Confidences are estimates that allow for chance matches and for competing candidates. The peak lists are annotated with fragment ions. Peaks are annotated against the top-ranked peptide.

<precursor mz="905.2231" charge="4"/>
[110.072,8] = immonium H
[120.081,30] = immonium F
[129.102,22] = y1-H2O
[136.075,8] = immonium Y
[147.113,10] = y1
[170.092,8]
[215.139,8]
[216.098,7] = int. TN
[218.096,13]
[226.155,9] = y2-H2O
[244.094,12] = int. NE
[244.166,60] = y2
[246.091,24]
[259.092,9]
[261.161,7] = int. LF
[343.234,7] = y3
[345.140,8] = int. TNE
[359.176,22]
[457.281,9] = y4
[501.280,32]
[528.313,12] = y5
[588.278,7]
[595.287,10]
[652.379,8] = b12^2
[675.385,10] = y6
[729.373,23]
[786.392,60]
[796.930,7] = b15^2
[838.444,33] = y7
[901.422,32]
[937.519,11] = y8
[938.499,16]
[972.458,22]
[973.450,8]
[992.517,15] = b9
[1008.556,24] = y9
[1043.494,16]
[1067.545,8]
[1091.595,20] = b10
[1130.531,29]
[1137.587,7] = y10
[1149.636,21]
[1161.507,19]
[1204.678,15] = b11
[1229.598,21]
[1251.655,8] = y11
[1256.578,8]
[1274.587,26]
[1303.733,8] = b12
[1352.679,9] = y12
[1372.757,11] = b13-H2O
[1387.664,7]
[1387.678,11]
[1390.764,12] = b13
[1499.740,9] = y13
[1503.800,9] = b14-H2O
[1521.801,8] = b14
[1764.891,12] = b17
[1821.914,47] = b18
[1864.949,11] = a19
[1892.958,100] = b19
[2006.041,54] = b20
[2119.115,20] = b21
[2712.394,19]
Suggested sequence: KLVEQGAEHVIVSMAGDGALLFTNEAVYFANVPK
Probability correct: 99%
Alternatives: -
Precursor mass error: +0.9 ppm
Intensity explained: 59%
Backbone bonds with an ion: 24 of 33
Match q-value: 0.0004
From protein: 1-phosphofructokinase (fruK, O31714)

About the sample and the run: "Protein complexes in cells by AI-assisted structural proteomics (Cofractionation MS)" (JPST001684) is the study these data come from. The sample material stems from Bacillus subtilis subsp. subtilis str. 168. Sample details: strain: 168. Proteins were subjected to digestion with trypsin. For these measurements the instrument was Q Exactive.